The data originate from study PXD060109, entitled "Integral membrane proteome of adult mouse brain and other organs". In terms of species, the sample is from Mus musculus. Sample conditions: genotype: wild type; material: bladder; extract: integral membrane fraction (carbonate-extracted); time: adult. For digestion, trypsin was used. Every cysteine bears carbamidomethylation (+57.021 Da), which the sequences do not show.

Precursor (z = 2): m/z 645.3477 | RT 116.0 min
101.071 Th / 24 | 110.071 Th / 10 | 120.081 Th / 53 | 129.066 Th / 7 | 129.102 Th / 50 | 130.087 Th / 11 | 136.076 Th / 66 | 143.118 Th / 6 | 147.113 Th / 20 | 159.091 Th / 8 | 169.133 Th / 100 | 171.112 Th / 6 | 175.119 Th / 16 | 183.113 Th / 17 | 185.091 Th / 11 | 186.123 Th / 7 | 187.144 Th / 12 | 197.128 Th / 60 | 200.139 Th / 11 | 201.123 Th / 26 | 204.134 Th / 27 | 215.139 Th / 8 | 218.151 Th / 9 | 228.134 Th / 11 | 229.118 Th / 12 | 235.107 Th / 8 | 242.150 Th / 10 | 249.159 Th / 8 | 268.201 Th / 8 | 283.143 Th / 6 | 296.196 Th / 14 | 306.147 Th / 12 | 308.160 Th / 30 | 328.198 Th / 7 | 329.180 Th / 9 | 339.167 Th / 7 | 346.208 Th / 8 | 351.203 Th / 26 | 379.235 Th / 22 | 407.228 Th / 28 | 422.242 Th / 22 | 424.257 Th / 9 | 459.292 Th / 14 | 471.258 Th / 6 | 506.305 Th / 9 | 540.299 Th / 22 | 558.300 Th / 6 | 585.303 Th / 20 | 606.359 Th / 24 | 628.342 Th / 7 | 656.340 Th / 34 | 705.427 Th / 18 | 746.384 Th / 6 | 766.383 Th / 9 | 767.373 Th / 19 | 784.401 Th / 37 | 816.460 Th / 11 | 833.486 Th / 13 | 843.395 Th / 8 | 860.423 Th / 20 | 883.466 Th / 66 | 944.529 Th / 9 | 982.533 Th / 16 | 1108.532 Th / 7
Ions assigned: 101.071: immonium Q, 120.081: immonium F, 129.102: y1-H2O, 130.087: y1-NH3, 136.076: immonium Y, 147.113: y1, 169.133: internal VP-CO, 183.113: a2, 186.123: y2-H2O, 197.128: internal VP, 200.139: internal VQ-CO, 204.134: y2, 228.134: internal VQ, 235.107: internal AY, 296.196: internal VPV, 306.147: internal AYA, 308.160: b3, 351.203: y3, 379.235: a4, 407.228: b4, 422.242: y4, 424.257: internal PVVQ, 540.299: y10(2+), 585.303: y5, 656.340: y6, 767.373: y7-NH3, 784.401: y7, 883.466: y8, 982.533: y9
Sequence: (-17.03)-QVPVVQAYAFGK
Estimated probability: 0.99
Also possible: none
Modifications: cyclisation to pyroglutamate on the N-terminus
Molecular formula: C62H92N14O16
Monoisotopic mass: 1288.6816 Da
Precursor error: -0.6 ppm
Order taken from the database: Q1-V2
Likely co-fragmented peptide: IKNDFQNLQQVFLQAK (3+, m/z 645.35): 218.151: y2, 346.208: y3, 459.292: y4, 471.258: b4, 606.359: y5, 705.427: y6, 746.384: b6, 833.486: y7, 860.423: b7